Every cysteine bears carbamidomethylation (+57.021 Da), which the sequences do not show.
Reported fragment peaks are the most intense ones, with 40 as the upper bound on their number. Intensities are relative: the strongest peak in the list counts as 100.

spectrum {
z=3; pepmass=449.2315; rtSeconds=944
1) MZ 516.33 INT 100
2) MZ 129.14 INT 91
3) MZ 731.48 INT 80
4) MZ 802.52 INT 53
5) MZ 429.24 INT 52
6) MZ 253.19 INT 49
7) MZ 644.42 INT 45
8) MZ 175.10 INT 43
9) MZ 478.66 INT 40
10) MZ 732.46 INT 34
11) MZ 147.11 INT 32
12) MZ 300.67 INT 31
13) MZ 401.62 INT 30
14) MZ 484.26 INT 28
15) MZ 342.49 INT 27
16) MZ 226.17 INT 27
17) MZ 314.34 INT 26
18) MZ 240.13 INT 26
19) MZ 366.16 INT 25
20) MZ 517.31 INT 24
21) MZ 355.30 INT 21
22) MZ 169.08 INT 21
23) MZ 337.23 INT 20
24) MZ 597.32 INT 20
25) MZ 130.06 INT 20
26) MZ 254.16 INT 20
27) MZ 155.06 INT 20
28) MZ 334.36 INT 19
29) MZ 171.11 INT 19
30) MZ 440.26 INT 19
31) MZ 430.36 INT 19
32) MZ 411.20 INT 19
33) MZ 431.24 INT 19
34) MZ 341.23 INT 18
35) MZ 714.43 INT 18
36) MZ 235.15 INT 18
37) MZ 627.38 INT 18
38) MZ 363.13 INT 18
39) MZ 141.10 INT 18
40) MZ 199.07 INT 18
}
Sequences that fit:
#1 QSSSGPASQGGVKR | 90%
Elemental formula: C53H92N20O21
Monoisotopic mass: 1344.6746 Da
Precursor error: -1.4 ppm
Backbone bonds with an ion: 7 of 13
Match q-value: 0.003
Source protein: Negative elongation factor E (Nelfe, P19426)
Position in protein: 35-48
Organism: Mus musculus
Neutral mass: 1344.673 Da
Order taken from the database: Q1-S4, G10-K13
Peak identities: 175.10 -> y1, 199.07 -> b2-NH3, 300.67 -> y9³⁺, 366.16 -> y7²⁺, 401.62 -> y8²⁺, 429.24 -> b5-H2O, 430.36 -> b5-H2O 13C, 478.66 -> y10²⁺, 516.33 -> y5, 517.31 -> y5 13C, 597.32 -> b7-H2O, 627.38 -> y6-NH3, 644.42 -> y6, 714.43 -> y7-NH3, 731.48 -> y7, 732.46 -> y7 13C, 802.52 -> y8

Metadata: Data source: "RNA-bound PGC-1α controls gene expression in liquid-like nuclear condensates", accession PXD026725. The sample derives from Mus musculus. For digestion, trypsin was used. Fragment m/z values are accurate only to about 0.5.